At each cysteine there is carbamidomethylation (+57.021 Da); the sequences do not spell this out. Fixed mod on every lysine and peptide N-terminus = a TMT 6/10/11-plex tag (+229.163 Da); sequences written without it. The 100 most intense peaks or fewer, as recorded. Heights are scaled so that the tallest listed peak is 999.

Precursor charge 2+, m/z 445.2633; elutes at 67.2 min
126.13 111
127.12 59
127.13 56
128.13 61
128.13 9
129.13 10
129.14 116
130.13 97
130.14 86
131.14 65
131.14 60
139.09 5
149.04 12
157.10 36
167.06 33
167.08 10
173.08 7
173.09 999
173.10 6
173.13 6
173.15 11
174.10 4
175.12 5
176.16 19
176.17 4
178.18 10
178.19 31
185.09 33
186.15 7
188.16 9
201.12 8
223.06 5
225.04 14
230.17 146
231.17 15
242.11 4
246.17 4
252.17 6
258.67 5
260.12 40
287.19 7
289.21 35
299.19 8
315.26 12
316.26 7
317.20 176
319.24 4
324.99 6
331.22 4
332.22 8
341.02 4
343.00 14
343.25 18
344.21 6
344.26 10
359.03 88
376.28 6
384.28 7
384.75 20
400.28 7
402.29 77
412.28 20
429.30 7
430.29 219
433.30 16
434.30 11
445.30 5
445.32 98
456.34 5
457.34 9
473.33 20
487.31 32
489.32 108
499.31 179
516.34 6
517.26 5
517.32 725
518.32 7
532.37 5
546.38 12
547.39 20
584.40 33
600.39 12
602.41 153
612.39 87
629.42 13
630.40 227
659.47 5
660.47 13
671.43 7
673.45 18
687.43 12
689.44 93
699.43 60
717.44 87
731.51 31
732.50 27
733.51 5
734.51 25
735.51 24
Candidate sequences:
1) SLSLSPG (95%)
Chemical formula: C36[13C]4H69N8[15N]O13; Precursor mass error: +0.1 ppm; Matched intensity: 83%; Bond coverage: 5 of 6; Residues the ladder does not order: P6-G7
Peak assignments: 173.09 is y2 | 260.12 is y3 | 317.20 is b1 | 430.29 is b2 | 517.32 is b3 | 630.40 is b4 | 717.44 is b5 | 242.11 is y3-H2O | 412.28 is b2-H2O | 499.31 is b3-H2O | 612.39 is b4-H2O | 699.43 is b5-H2O | 289.21 is a1 | 402.29 is a2 | 489.32 is a3 | 602.41 is a4 | 689.44 is a5 | 157.10 is SP-CO internal | 167.08 is SP-H2O internal | 173.13 is LS-CO internal | 185.09 is SP internal | 201.12 is LS internal | 230.17 is cleaved tag | 126.13 is tag reporter | 127.12 is tag reporter | 127.13 is tag reporter | 128.13 is tag reporter | 128.13 is tag reporter | 129.13 is tag reporter | 129.14 is tag reporter | 130.13 is tag reporter | 130.14 is tag reporter | 131.14 is tag reporter | 131.14 is tag reporter | 231.17 is cleaved tag isotope | 518.32 is b3 isotope

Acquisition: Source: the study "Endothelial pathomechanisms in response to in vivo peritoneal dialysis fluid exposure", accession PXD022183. The biological source of the sample is Homo sapiens. The protease here was trypsin. Mass spectrometer Q Exactive, fragmentation HCD.